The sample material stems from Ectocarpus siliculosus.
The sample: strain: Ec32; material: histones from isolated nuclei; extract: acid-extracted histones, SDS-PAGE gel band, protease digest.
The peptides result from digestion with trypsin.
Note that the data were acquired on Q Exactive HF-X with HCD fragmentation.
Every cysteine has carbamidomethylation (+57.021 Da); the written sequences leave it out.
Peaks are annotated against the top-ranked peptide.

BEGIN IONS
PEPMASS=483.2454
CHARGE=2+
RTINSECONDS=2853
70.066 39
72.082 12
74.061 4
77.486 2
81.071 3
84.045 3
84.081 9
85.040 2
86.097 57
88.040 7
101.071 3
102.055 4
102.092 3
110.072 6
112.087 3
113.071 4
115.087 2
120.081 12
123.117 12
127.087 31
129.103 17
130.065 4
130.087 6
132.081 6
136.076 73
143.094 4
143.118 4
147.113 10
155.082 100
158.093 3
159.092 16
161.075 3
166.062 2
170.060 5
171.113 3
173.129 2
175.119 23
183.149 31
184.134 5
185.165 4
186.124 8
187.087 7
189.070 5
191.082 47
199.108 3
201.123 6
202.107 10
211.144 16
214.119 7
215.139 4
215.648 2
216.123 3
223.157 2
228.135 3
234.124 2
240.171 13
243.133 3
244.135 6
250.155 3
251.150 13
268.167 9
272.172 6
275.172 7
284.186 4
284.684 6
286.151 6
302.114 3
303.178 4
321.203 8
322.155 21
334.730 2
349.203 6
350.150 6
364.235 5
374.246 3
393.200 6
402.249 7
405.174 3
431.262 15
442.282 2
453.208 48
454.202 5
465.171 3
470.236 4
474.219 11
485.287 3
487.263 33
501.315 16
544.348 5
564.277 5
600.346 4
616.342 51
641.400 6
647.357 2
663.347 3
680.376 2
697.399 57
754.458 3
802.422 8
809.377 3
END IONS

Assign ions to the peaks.
175.12 [y1]; 303.18 [y2]; 402.25 [y3]; 501.32 [y4]; 616.34 [y5]; 802.42 [y6]; 350.15 [b2]; 158.09 [y1-17]; 286.15 [y2-17]; 393.20 [y6-17^2]; 322.16 [a2]; 72.08 [imm(V)]; 84.05 [imm(Q-17)]; 88.04 [imm(D)]; 101.07 [imm(Q)]; 112.09 [imm(R-17)]; 136.08 [imm(Y)]; 159.09 [imm(W)]

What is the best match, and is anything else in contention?
YWDVVQR (very strong, 99%)
Likely co-fragmented peptide: LHLNTDDPIGVGAK (3+), giving 147.11 [y1]; 251.15 [b2]; 275.17 [y3]; 364.24 [b3]; 431.26 [y5]; 544.35 [y6]; 641.40 [y7]; 809.38 [b7]